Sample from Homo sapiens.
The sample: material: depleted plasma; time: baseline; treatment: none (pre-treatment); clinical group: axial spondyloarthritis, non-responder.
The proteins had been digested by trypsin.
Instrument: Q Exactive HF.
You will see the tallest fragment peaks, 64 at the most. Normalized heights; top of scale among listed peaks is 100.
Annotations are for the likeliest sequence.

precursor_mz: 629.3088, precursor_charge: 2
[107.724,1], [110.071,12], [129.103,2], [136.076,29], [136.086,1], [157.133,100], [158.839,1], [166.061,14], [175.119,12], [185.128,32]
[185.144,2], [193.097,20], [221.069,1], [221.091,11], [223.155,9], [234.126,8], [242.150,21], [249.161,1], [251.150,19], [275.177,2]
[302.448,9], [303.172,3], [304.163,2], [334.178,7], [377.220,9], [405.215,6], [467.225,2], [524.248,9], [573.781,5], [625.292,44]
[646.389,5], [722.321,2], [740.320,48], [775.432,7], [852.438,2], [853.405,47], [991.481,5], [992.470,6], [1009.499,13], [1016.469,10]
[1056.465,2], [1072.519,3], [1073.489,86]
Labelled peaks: 175.119 -> y1 +R, 304.163 -> y2 +Q[Deamidated], 467.225 -> y3 +Y, 524.248 -> y4 +G, 625.292 -> y5 +T, 740.320 -> y6 +N[Deamidated], 853.405 -> y7 +L, 1016.469 -> y8 +Y, 1073.489 -> y9 +G, 185.128 -> b2 +AI, 242.150 -> b3 +G, 405.215 -> b4 +Y, 1056.465 -> y9-NH3, 157.133 -> a2, 377.220 -> a4, 193.097 -> GY-CO internal, 221.091 -> GY internal, 334.178 -> IGY internal, 136.076 -> immonium Y
Peptide: AIGYLN[Deamidated]TGYQ[Deamidated]R - 0.99
Mods: deamidation on N6 and deamidation on Q10 | Monoisotopic mass: 1256.6037 Da | Error: -0.5 ppm | Matched intensity: 79% | Backbone bonds with an ion: 9 of 10 | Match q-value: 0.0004 | From protein: Alpha-2-macroglobulin (A2M, P01023) | Position in protein: 1004-1014 | Organism: Homo sapiens | Observed mass: 1256.603 Da | Order not fixed by the main ion series: A1-I2